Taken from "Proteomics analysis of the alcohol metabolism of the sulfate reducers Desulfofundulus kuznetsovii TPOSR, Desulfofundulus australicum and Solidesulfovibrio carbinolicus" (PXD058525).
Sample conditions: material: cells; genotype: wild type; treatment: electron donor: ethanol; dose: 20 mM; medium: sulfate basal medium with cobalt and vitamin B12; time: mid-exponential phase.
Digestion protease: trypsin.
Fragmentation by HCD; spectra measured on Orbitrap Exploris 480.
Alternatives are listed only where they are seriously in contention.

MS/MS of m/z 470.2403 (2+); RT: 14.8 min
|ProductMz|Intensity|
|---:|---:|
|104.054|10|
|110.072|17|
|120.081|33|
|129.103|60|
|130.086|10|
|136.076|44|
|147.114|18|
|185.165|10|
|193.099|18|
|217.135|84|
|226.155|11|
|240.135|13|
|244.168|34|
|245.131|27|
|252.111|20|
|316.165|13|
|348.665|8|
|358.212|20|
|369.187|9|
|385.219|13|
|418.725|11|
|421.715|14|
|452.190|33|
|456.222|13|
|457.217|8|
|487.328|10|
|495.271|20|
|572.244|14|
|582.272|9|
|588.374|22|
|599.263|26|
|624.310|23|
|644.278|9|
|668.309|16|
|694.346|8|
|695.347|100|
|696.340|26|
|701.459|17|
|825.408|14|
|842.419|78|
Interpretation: PFAEHNPK, probability 99%
Modifications: none; Elemental formula: C43H62N12O12; Calculated mass: 938.4610 Da; Precursor mass error: +5.4 ppm; Explained intensity: 68%; Backbone bonds with an ion: 7 of 7; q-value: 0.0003; Source protein: Transketolase (C3Y92_20405, A0A4P6HRY5); Termini: one end was not made by the enzyme
What each peak is: 110.072 imm(H), 120.081 imm(F), 129.103 y_1-18, 130.086 y_1-17, 147.114 y_1, 217.135 a_2, 226.155 y_2-18, 244.168 y_2, 245.131 b_2, 252.111 internal HN, 316.165 b_3, 348.665 b_6^2+, 358.212 y_3, 421.715 y_7^2+, 452.190 internal AEHN, 495.271 y_4, 582.272 b_5, 624.310 y_5, 695.347 y_6, 825.408 y_7-17, 842.419 y_7